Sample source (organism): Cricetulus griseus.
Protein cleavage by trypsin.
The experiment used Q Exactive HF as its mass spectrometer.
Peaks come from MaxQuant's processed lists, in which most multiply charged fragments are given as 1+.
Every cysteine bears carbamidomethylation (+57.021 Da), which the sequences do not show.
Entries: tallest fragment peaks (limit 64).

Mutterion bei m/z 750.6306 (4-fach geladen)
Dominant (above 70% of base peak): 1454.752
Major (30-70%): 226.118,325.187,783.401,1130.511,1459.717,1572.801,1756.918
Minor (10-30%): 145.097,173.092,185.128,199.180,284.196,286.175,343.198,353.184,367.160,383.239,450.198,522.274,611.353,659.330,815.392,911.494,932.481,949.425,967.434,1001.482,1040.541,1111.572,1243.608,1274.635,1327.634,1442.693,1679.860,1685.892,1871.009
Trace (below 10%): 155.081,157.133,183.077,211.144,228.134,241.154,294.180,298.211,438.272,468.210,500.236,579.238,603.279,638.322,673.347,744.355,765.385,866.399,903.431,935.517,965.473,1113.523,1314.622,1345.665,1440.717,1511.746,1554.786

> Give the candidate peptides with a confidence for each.
EAGIEPGPDTYLALLNAYAEKGDIDHVK
Estimated confidence: almost certain, 99%
Other contenders: none in contention

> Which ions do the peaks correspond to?
y3 = 383.24 | y5 = 611.35 | y7 = 783.40 | y8 = 911.49 | y9 = 1040.54 | y10 = 1111.57 | y11 = 1274.64 | y12 = 1345.67 | y12(2+) = 673.35 | y13 = 1459.72 | y14 = 1572.80 | y15 = 1685.89 | y16 = 1756.92 | y17(2+) = 935.52 | b5 = 500.24 | b9 = 866.40 | b10 = 967.43 | b11 = 1130.51 | b12 = 1243.61 | b13 = 1314.62 | y7-H2O = 765.39 | y13-NH3 = 1442.69 | y14-H2O = 1554.79 | b2-H2O = 183.08 | b4-H2O = 353.18 | b10-H2O = 949.43 | a2 = 173.09 | int. PG = 155.08 | int. LA-CO = 157.13 | int. LA = 185.13 | int. LN = 228.13 | int. LAL = 298.21 | int. PGPD = 367.16 | int. PGPDT = 468.21

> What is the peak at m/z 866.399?
You are looking at b9 at m/z 866.399, which corresponds to the first 9 residues (EAGIEPGPD), charge 1+.

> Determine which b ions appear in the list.
b5, b9, b10, b11, b12 and b13.

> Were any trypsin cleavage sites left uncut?
1, located after K21.